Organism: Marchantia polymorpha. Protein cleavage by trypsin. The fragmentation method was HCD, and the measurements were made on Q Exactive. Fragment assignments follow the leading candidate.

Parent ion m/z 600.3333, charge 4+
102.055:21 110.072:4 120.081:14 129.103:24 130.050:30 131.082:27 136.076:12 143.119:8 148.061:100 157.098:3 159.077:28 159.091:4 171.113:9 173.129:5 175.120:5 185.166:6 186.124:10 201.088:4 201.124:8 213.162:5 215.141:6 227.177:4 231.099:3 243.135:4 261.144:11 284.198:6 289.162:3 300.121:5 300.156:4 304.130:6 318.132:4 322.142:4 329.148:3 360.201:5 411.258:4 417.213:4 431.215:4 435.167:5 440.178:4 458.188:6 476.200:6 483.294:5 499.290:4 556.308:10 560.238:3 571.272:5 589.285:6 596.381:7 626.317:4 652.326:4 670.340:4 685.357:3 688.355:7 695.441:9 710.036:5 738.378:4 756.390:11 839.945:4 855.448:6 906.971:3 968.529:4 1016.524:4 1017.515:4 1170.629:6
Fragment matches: y1 (148.061); y1-H2O (130.050); b2 (159.077); a2 (131.082); int VG-CO (129.103); immonium E (102.055); y2 (261.144); int GK (186.124); int VA (171.113); int VA-CO (143.119); int TV (201.124); b7 (688.355); b12 (1170.629); b9-H2O (855.448); int LVA (284.198); b5-H2O (458.188); int IV-CO (185.166); b6 (589.285); b5 (476.200); int STE-H2O (300.121); b6-H2O (571.272); int IV (213.162); int TV-CO (173.129); y3-H2O (300.156); int STE (318.132); int PTVL (411.258); y10 (1016.524); int AE (201.088); int STEI (431.215); y2-H2O (243.135); b7-H2O (670.340); int VG (157.098); int TE (231.099); b4-H2O (329.148)
Best candidate: SASTEIVGKPTVLVAEKLGEAGLE, probable
PTMs: none
Chemical formula: C105H180N26O37
Mass error: +1.6 ppm
Explained intensity: 70%
Cleavages seen: 8 of 23
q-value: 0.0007
From protein: D-3-phosphoglycerate dehydrogenase (AXG93_1333s1150, A0A176WQX5)
Protein positions: 81-104
Protein's organism: Marchantia polymorpha
Specificity: one end was not made by the enzyme
Stretches of unproven order: S1-A2, S3-E5, G8-V12, L13-V14, A15-G22